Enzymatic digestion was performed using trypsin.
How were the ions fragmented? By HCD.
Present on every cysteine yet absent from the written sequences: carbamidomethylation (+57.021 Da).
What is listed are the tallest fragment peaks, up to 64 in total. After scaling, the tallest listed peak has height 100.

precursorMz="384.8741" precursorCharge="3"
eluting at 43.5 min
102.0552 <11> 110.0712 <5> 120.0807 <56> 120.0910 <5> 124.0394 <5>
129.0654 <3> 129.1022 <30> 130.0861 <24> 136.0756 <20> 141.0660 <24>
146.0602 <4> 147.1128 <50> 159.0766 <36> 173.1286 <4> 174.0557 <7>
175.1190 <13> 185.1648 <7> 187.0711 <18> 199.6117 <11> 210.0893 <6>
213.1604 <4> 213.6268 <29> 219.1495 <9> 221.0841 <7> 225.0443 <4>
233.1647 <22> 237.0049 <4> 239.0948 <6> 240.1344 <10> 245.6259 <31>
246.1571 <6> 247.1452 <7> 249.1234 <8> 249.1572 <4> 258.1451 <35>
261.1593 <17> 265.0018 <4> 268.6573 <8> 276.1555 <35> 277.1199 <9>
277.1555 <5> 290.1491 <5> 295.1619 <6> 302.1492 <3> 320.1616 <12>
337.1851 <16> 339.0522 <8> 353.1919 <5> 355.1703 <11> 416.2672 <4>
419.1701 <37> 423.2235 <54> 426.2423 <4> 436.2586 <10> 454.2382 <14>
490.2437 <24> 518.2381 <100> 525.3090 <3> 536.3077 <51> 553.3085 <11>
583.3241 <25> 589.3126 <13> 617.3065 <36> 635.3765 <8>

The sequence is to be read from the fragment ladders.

The uncharged mass of the precursor at m/z 384.8741 (3+) is 1151.600 Da.

y ladder as read from the C-terminus, with water plus a proton (19.018) as the base:
y1 147.1128: +128.0950 = K
y2 276.1555: +129.0427 = E
y3 423.2235: +147.0680 = F
y4 536.3077: +113.0842 = L/I
y5 635.3765: +99.0688 = V
The gap from the last y ion to the whole peptide (MH+) is 517.23, which corresponds to residues not identified by this step

b series, reading in from the N-terminus, initial value a proton (1.007):
b ion 419.1701: +418.1628 = residues not identified by this step
b ion 518.2381: +99.0680 = V
b ion 617.3065: +99.0684 = V

So far the sequence reads <gap 418.1628>VVLFEK, with masses in place of the unread parts. L is written for L/I.

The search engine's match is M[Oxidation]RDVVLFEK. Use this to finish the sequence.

418.1628 Da is M[Oxidation]RD, whose residues add up to 418.163.
The whole peptide comes to 1151.601 Da, against 1151.600 measured.

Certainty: very strong
Ions assigned: 102.0552 (E immonium), 120.0807 (F immonium), 129.1022 (y1-H2O), 130.0861 (y1-NH3), 147.1128 (y1), 185.1648 (VL-CO internal), 210.0893 (b3²⁺), 213.1604 (VL internal), 233.1647 (LF-CO internal), 249.1234 (FE-CO internal), 258.1451 (y2-H2O), 261.1593 (LF internal), 268.6573 (y4²⁺), 276.1555 (y2), 277.1199 (FE internal), 355.1703 (b3-CH4SO), 419.1701 (b3), 423.2235 (y3), 454.2382 (b4-CH4SO), 490.2437 (a4), 518.2381 (b4), 536.3077 (y4), 553.3085 (b5-CH4SO), 589.3126 (a5), 617.3065 (b5), 635.3765 (y5)